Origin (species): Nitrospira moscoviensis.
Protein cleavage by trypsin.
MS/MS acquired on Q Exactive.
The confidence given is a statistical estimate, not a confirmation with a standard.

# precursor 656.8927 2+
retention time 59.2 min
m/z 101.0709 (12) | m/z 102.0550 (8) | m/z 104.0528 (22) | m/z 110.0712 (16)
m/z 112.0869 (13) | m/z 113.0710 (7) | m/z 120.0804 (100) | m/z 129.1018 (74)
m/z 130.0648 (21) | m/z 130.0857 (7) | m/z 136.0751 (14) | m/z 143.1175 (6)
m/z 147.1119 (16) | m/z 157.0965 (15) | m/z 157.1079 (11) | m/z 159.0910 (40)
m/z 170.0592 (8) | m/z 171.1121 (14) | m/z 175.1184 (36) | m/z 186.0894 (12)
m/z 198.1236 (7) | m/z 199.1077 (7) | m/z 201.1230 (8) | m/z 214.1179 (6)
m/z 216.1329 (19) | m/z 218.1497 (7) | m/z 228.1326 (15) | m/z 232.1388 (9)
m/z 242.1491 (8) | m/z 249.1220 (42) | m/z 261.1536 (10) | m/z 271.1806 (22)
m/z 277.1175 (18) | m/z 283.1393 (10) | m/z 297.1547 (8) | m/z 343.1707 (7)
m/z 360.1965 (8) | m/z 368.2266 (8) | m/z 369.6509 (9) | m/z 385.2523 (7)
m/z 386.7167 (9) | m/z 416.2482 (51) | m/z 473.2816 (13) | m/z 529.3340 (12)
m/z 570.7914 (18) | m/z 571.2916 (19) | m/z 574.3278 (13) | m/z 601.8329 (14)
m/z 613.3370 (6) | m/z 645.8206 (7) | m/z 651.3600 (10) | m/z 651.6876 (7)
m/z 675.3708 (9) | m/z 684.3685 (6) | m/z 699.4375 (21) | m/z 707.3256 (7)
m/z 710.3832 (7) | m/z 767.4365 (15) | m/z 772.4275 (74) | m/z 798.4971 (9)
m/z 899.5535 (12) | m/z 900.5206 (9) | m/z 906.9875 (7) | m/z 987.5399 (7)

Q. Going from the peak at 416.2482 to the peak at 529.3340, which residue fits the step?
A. Peak-to-peak difference 113.0858; matches leucine or isoleucine (L/I), residue mass 113.0841.

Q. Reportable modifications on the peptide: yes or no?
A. No, nothing to report.

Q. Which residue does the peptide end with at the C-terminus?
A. Lysine (K)

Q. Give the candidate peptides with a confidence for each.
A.
1. VGGSLTVGILPTAK, probability 0.99

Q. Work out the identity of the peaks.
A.
  147.1119 y1
  218.1497 y2
  416.2482 y4
  529.3340 y5
  699.4375 y7
  798.4971 y8
  899.5535 y9
  157.0965 b2
  214.1179 b3
  130.0857 y1-17
  201.1230 y2-17
  283.1393 b4-18
  129.1018 a2

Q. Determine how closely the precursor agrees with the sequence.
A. The expected m/z is 656.8954, making the error -4.1 ppm.

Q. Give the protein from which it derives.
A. Cytochrome (NITMOv2_4827, A0A0K2GJR4), residues 55 to 68.